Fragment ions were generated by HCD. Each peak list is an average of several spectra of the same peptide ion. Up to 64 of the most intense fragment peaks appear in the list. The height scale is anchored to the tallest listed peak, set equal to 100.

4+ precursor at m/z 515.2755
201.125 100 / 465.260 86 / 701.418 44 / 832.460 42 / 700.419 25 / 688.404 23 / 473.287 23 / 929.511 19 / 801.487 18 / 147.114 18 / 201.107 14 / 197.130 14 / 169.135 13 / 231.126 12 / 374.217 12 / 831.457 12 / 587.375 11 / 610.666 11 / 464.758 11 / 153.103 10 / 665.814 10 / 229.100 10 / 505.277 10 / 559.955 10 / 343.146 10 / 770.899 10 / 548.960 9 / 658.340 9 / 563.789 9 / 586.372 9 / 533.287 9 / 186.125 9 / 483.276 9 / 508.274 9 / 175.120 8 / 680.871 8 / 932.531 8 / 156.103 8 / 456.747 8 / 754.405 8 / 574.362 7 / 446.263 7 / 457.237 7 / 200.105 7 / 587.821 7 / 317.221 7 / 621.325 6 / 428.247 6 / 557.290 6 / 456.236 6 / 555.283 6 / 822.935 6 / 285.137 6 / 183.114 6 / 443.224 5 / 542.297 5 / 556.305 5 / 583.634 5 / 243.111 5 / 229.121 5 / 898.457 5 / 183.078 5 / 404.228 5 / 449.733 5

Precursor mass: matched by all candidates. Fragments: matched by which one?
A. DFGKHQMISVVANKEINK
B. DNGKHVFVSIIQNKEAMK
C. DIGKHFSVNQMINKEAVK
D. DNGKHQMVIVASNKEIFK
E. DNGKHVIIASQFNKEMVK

C, that is, DIGKHFSVNQMINKEAVK. How many b and y ions does each candidate match? 1 for A, 2 for B, 15 for C, 2 for D and 1 for E.

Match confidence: confident
Identified fragments: y1 +K at 147.114, y3 +AV at 317.221, y4 +E at 446.263, y5 +K at 574.362, y6 +N at 688.404, y7 +I at 801.487, y8 +M at 932.531, y10++ +NQ at 587.821, y12++ +SV at 680.871, y13++ +F at 754.405, y14++ +H at 822.935, y14+++ at 548.960, y16+++ +GK at 610.666, b2 +DI at 229.121, b10++ at 563.789, y4-H2O at 428.247, b5-H2O at 533.287, b16-NH3++ at 898.457, a2 at 201.125, internal NKEA at 443.224